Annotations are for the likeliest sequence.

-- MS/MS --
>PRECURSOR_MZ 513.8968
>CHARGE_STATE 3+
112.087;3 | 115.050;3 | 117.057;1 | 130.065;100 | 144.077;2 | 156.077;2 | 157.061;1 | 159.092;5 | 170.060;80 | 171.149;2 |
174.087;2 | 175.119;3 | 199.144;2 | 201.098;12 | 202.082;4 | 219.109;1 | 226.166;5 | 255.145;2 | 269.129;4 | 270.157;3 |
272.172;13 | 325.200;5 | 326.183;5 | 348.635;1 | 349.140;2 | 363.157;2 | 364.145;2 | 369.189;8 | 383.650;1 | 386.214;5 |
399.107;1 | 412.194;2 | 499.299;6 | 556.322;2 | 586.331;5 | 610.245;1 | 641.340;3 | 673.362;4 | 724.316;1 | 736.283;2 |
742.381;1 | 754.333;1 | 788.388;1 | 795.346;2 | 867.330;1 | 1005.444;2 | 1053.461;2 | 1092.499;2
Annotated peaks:
ion	m/z
y1	175.119
y2	272.172
y3	386.214
y4	499.299
y5	586.331
y6	673.362
y9	1053.461
b2	115.050
b3	202.082
y2-17	255.145
y3-17	369.189
a3	174.087
immonium R-17	112.087
immonium W	159.092
Interpretation: GGSWVVIDSSINPR with an iron(III) ion in place of three protons (+52.911 Da); the site is not settled [90%]
Neutral mass: 1538.669 Da

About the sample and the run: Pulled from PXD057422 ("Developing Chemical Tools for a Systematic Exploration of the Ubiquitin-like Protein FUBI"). organism=Homo sapiens. Experimental condition: strain: HEK293T; material: cell lysate pulldown; extract: neutravidin affinity pulldown. Enzyme: trypsin. Spectrometer: Orbitrap Exploris 480. Fragments with a clear isotope pattern were recalculated as singly charged ions.